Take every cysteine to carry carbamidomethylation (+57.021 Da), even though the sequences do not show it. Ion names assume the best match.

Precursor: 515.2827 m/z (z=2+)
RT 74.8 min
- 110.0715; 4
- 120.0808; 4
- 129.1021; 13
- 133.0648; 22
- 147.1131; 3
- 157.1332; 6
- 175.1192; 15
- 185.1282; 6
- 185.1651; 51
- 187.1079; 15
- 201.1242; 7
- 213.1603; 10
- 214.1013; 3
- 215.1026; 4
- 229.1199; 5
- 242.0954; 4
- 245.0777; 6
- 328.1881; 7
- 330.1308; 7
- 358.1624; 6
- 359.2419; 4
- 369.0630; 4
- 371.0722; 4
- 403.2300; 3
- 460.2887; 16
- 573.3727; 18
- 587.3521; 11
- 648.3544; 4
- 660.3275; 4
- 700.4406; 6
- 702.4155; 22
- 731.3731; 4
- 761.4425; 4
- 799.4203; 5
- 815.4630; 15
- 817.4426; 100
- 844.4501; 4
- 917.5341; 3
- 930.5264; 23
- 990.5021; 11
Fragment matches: y1+ +R = 175.1192; y4+ +VVS = 460.2887; y5+ +I = 573.3727; y6+ +E = 702.4155; a2+ = 229.1199
Proposed peptide: (ac)-VDAEIVVSR, 0.90; DVDLALVER, 0.10
Formula: C44H76N12O16 | Monoisotopic mass: 1028.5502 Da | Explained intensity: 17% | From protein: Uncharacterized protein (ERS007739_04567, A0A654ZGY7) | Position in protein: 2-10 | Protein's organism: Mycobacterium tuberculosis | Observed mass: 1028.551 Da | Residues the ladder does not order: V1-A3, V6-S8
Likely co-fragmented peptide: VLDELTLAR [z=2] - b2+ = 213.1603; b3+ = 328.1881; y3+ = 359.2419; y7+ = 817.4426; y8+ = 930.5264

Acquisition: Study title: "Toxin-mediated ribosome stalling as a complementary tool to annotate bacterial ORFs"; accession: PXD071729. The sample was obtained from Mycobacterium tuberculosis H37Rv. For digestion, trypsin was used. The experiment used Orbitrap Eclipse as its mass spectrometer.